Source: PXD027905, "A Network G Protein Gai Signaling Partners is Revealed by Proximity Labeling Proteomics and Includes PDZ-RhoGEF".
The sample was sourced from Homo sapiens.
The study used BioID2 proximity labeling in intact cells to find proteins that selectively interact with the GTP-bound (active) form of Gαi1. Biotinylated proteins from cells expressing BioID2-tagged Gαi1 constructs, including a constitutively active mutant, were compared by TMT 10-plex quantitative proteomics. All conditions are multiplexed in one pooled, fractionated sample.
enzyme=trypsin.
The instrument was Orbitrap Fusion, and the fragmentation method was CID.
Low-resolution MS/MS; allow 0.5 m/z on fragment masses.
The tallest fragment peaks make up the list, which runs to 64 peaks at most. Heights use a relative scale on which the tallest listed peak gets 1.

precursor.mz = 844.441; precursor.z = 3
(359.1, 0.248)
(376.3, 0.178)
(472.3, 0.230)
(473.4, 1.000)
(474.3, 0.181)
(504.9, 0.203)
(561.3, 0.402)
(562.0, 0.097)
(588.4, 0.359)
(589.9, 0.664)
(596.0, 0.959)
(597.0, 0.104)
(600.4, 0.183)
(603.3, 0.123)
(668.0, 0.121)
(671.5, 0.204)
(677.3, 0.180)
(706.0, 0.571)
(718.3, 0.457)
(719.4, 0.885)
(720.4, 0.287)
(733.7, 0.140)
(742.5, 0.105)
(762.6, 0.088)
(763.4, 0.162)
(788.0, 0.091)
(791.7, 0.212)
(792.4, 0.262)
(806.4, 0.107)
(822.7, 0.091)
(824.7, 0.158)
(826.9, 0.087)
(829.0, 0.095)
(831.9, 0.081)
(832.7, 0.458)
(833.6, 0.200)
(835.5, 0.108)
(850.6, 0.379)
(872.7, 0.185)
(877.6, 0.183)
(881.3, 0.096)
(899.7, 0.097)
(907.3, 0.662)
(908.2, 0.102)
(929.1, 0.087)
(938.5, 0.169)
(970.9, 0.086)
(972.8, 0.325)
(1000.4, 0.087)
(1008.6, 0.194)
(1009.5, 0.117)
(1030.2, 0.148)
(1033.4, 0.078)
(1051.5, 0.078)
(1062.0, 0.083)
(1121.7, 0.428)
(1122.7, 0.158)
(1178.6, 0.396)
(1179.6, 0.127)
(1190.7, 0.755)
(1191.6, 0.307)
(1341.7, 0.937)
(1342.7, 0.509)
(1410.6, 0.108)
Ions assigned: 376.3 -> y1, 473.4 -> y2, 474.3 -> y2 M+1, 588.4 -> y3, 589.9 -> b9 2+, 596.0 -> y8 2+, 600.4 -> b4, 671.5 -> b10 2+, 677.3 -> y9 2+, 706.0 -> y10 2+, 719.4 -> y4, 720.4 -> y4 M+1, 762.6 -> y11 2+, 763.4 -> b5, 832.7 -> y5, 833.6 -> y5 M+1, 850.6 -> b13 2+, 877.6 -> b6, 907.3 -> b14 2+, 972.8 -> b15 2+, 1008.6 -> b7, 1009.5 -> b7 M+1, 1030.2 -> b16 2+, 1121.7 -> b8, 1122.7 -> b8 M+1, 1178.6 -> b9, 1179.6 -> b9 M+1, 1190.7 -> y8, 1191.6 -> y8 M+1, 1341.7 -> b10, 1342.7 -> b10 M+1, 1410.6 -> y10
Leading candidate: [TMT6plex]-ADAIYNMIGYPNFIMDPK[TMT6plex] (prob. 0.99)
Modifications: a TMT 6/10/11-plex tag on the N-terminus and a TMT 6/10/11-plex tag on K18
Theoretical neutral mass: 2530.3006 Da
Intensity explained: 72%
Bonds covered: 12 of 17
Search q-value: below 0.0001
Protein match: Endothelin-converting enzyme 1 (ECE1, P42892)
Position in protein: 497-514
Observed mass: 2530.301 Da